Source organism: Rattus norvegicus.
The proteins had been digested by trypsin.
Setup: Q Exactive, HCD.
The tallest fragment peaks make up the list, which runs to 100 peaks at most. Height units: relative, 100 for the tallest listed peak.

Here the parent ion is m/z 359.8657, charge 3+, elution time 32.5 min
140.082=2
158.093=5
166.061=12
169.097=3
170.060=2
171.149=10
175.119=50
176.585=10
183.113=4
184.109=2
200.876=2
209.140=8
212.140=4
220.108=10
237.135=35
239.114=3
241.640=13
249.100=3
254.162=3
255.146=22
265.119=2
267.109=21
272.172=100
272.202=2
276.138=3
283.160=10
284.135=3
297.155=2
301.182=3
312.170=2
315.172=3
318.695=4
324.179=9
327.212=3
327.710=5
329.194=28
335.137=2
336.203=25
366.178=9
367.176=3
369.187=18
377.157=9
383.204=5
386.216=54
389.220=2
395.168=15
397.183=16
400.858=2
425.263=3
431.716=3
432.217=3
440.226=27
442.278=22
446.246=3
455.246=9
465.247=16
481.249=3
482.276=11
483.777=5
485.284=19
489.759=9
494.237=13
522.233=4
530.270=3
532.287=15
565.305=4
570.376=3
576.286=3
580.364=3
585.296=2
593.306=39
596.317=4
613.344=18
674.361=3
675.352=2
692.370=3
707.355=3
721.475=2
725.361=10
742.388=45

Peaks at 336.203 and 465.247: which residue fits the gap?
The gap amounts to 129.044; the matching residue is glutamate (E) at residue mass 129.043.

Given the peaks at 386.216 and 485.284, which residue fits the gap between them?
Gap of 99.068 observed, consistent with residue mass 99.068 for valine (V).

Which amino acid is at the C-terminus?
That is arginine (R).

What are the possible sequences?
- VVHEQVNPR (secure)

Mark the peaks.
y1 +R at 175.119 | y2 +P at 272.172 | y3 +N at 386.216 | y4 +V at 485.284 | y5 +Q at 613.344 | y6 +E at 742.388 | y7++ +H at 440.226 | y8++ +V at 489.759 | b3 +VVH at 336.203 | b4 +E at 465.247 | b5 +Q at 593.306 | b5++ at 297.155 | b6 +V at 692.370 | y1-NH3 at 158.093 | y2-H2O at 254.162 | y2-NH3 at 255.146 | y3-NH3 at 369.187 | y5-NH3 at 596.317 | y6-NH3 at 725.361 | y7-NH3++ at 431.716 | y8-NH3++ at 481.249 | b6-H2O at 674.361 | b6-NH3 at 675.352 | a2 at 171.149 | int. VH-CO at 209.140 | int. VH at 237.135 | int. HE-CO at 239.114 | int. HE-H2O at 249.100 | int. HE at 267.109 | int. VHE at 366.178 | int. HEQ-H2O at 377.157 | int. HEQ at 395.168 | int. VHEQ at 494.237 | y7-NH3++ isotope at 432.217

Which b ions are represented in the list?
b3, b4, b5 and b6.